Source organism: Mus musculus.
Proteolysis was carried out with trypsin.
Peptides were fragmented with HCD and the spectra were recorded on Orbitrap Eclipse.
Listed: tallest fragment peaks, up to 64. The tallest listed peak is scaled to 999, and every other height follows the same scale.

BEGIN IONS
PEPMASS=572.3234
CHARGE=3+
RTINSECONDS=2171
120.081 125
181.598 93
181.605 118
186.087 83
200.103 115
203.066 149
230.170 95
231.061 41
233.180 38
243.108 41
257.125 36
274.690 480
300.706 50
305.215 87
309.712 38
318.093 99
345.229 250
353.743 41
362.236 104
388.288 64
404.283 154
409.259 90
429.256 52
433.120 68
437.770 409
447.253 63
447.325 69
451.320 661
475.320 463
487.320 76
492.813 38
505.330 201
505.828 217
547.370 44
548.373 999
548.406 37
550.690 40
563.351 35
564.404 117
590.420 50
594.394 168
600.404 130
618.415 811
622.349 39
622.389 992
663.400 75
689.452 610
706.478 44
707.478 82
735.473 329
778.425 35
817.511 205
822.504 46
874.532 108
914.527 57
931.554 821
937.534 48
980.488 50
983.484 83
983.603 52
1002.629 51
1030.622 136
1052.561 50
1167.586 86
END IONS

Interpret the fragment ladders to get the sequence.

The 3+ precursor at m/z 572.3234 corresponds to a neutral mass of 1713.948 Da.

Stepping through the y ions from the C-terminus, beginning from water plus a proton (19.018):
y1 451.320: +432.302 = K(+304.21)
y2 548.373: +97.053 = P
y3 663.400: +115.027 = D
y4 778.425: +115.025 = D
y6 980.488: +202.063 = a gap, perhaps A + M, or D + S
The last y ion falls 734.47 short of MH+, which corresponds to an open gap

Beginning at a proton (1.007), read the b ions from the N-terminus:
b1 362.236: +361.229 = G with the terminal +304.21
b2 475.320: +113.084 = L/I
b3 622.389: +147.069 = F
b4 735.473: +113.084 = L/I
b5 822.504: +87.031 = S
b6 937.534: +115.030 = D
b7 1052.561: +115.027 = D
b8 1167.586: +115.025 = D
Delta (MH+ - H2O - last b): 529.36 = a gap, perhaps K(+304.21) + P

Sequence matched: [+304.2071]-GLFLSDDDPK[+304.2071] (theoretical mass 1713.943 Da). The ladders do not distinguish L from I.

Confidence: 0.99
Fragment assignments: y2 = 548.373, b3 = 622.389, y1 = 451.320, y2++ = 274.690, b2 = 475.320, b4 = 735.473, a3 = 594.394, SD internal = 203.066, F immonium = 120.081, b1 = 362.236, SDD internal = 318.093, whole tag = 305.215, b8 = 1167.586, a4 = 707.478, y3 = 663.400, a2 = 447.325, SDDD internal = 433.120, b7 = 1052.561, y6 = 980.488, b6 = 937.534, b5 = 822.504, DD internal = 231.061, y4 = 778.425